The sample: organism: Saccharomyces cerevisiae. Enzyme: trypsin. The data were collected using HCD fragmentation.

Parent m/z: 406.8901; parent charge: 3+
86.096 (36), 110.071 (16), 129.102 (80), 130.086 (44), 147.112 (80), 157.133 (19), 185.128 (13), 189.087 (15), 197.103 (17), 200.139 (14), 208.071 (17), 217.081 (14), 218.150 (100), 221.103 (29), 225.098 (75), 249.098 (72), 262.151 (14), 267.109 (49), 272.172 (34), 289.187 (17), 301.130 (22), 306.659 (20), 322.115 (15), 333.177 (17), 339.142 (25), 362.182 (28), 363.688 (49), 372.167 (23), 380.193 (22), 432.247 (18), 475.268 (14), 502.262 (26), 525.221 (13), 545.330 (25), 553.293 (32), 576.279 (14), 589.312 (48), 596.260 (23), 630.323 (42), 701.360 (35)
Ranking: {"LSEEDKEIKK": "60%"}
Measured neutral mass: 1217.648 Da
Peak labels:
86.096,L/I immonium
129.102,y1-H2O
130.086,y1-NH3
147.112,y1
553.293,y9++